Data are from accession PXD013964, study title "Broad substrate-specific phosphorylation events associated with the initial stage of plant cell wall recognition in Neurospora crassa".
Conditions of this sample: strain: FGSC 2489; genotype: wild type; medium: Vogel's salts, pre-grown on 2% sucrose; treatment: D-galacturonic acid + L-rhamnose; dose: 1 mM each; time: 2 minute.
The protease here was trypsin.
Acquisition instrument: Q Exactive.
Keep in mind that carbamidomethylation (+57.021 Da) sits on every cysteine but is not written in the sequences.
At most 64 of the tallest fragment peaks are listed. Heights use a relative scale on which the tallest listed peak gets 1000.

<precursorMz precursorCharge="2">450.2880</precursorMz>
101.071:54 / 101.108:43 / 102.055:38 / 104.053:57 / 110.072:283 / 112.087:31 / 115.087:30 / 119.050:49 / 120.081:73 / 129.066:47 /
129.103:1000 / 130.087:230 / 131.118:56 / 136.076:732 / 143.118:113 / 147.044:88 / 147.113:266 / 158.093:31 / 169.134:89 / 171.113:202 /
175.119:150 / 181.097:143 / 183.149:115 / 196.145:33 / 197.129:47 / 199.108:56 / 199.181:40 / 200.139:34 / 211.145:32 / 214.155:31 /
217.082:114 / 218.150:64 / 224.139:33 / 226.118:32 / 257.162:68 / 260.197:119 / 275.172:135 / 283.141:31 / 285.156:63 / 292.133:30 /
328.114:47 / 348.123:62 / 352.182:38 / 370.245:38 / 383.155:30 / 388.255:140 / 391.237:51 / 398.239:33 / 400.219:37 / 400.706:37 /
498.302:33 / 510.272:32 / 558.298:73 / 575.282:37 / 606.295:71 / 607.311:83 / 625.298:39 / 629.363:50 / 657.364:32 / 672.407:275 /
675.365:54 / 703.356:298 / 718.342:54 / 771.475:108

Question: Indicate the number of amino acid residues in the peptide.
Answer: 10 residues long.

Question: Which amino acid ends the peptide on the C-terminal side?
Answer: K, that is, lysine.

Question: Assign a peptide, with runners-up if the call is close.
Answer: KVGGGILGAK (99%)

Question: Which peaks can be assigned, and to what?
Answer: {"y1": 147.113, "y2": 218.150, "y3": 275.172, "y4": 388.255, "y8": 672.407, "y9": 771.475, "y1-H2O": 129.103, "y1-NH3": 130.087, "y2-H2O": 200.139, "y3-H2O": 257.162, "y4-H2O": 370.245, "b2-NH3": 211.145, "a1": 101.108}

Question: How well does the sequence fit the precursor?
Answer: theoretical_mz=450.2873; error=+1.6 ppm.

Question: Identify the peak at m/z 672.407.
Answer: What appears at m/z 672.407 is y8, namely the last 8 residues (GGGILGAK), charge 1+.